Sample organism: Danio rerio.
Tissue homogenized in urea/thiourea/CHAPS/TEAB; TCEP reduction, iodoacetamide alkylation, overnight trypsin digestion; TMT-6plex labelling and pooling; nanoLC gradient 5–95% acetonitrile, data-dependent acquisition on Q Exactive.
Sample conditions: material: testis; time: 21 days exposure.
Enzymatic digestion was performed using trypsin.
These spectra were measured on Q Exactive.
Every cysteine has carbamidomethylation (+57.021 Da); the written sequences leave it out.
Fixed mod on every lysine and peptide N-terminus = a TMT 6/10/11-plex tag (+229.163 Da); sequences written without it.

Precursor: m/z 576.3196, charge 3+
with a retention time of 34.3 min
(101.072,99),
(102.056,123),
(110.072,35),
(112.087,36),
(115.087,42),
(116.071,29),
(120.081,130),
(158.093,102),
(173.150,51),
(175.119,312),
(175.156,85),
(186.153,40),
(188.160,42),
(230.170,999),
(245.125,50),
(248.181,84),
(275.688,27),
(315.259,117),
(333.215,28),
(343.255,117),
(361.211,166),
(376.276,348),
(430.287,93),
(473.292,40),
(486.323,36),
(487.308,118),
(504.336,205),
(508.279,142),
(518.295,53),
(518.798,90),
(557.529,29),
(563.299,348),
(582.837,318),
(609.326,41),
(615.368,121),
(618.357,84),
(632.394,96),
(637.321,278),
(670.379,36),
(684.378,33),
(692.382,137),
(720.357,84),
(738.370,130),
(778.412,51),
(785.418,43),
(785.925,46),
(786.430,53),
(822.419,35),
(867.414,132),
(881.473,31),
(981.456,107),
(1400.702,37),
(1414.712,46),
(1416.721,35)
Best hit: LSFDKDAMVSR (confident)
Formula: C70[13C]8H129N17[15N]2O22S
Calculated monoisotopic mass: 1725.9489 Da
Mass error: -6.9 ppm
Explained intensity: 47%
Protein's organism: Danio rerio
Measured neutral mass: 1725.937 Da
Residues whose order the peaks leave open: F3-D4, K5-D6, M8-S10
Annotation: 112.087: immonium R-NH3, 120.081: immonium F, 158.093: y1-NH3, 175.119: y1, 230.170: cleaved tag, 245.125: y2-NH3, 315.259: a1, 343.255: b1, 430.287: b2, 518.295: y7(2+), 563.299: y5, 582.837: b6(2+), 618.357: b7(2+), 692.382: b4
Probable co-eluting peptide: MFETENLQQK (3+, m/z 575.98): 376.276: y1, 504.336: y2, 508.279: b2, 632.394: y3, 637.321: b3, 738.370: b4, 867.414: b5, 981.456: b6